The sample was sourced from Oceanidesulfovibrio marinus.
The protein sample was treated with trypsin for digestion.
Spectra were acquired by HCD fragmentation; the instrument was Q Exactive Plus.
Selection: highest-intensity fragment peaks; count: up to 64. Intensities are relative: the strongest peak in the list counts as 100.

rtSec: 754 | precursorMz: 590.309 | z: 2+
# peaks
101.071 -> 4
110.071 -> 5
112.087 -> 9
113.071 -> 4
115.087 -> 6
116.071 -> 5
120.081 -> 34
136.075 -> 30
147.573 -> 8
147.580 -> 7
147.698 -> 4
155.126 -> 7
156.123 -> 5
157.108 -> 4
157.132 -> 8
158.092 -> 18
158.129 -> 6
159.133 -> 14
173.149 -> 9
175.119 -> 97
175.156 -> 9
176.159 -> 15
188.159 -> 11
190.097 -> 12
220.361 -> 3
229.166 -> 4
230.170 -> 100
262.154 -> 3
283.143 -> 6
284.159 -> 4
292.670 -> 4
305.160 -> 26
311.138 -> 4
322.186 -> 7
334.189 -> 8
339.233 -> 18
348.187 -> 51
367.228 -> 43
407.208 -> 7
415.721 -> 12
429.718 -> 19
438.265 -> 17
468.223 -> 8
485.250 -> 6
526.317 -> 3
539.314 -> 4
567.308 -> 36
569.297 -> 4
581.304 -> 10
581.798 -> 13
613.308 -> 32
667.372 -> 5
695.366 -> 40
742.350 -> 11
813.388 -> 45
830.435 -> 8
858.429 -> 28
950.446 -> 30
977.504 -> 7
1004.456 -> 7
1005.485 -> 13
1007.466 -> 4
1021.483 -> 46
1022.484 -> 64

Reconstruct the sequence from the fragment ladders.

Neutral precursor mass: 1178.603 Da, from m/z 590.309 at charge 2+.

From the C-terminus, the y series, with water plus one proton (19.018) as its origin:
y1 175.119: +156.101 = R
y2 322.186: +147.067 = F
y3 485.250: +163.064 = Y
y4 613.308: +128.058 = Q
y5 742.350: +129.042 = E
y6 813.388: +71.038 = A
Spacing between the final y ion and MH+: 366.22 = H with the terminal +229.16

b ions, from the N-terminus, starting at a proton (1.007):
b1 367.228: +366.221 = H with the terminal +229.16
b2 438.265: +71.037 = A
b3 567.308: +129.043 = E
b4 695.366: +128.058 = Q
b5 858.429: +163.063 = Y
Step from the final b ion to the whole peptide (MH+ - H2O): 303.17 = a gap that may be F + R (this step gives no order)

The match is [+229.1629]-HAEQYFR (calculated mass 1178.604 Da).

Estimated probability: 99%
Peak labels:
230.170 whole tag
175.119 y1
348.187 b4++
813.388 y6
367.228 b1
695.366 b4
567.308 b3
120.081 F immonium
613.308 y4
136.075 Y immonium
858.429 b5
305.160 y2-NH3
429.718 b5++
158.092 y1-NH3
339.233 a1
438.265 b2
581.798 parent-NH3++
742.350 y5
581.304 parent-H2O++
112.087 R-NH3 immonium
830.435 a5
468.223 y3-NH3
322.186 y2
283.143 int. YF-CO
485.250 y3
667.372 a4
110.071 H immonium
539.314 a3
101.071 Q immonium
157.108 y1-H2O
311.138 int. YF